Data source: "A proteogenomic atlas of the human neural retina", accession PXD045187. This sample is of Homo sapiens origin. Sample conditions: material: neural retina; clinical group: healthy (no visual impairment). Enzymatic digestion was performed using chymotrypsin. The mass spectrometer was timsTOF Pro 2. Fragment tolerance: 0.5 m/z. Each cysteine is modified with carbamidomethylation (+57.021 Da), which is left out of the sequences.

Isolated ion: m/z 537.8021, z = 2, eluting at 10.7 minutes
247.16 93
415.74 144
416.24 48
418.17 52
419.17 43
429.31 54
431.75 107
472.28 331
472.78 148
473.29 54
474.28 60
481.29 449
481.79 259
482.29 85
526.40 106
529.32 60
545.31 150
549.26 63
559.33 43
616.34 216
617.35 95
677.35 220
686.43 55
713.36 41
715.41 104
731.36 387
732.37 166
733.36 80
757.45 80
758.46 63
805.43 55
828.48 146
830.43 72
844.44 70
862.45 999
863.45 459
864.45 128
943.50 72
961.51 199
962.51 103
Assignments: y2 +DL = 247.16; y5 +CAA = 549.26; y6 +K = 677.35; y7 +K = 805.43; y8 +G = 862.45; y8^2+ = 431.75; y9 +V = 961.51; y9^2+ = 481.29; b5 = 526.40; b6 +C = 686.43; b7 +A = 757.45; b8 +A = 828.48; y8-H2O = 844.44; b9^2+ or y9-H2O^2+ = 472.28; y8 isotope = 863.45; y9 isotope = 962.51
Proposed sequence: IVGKKCAADL (99%)
Modifications: only the fixed ones | Theoretical neutral mass: 1073.5903 Da | Matched intensity: 57% | Bonds covered: 8 of 9 | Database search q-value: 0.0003 | Protein match: Adenosine 5'-monophosphoramidase HINT1 (HINT1, P49773) | Protein positions: 79-88 | Species: Homo sapiens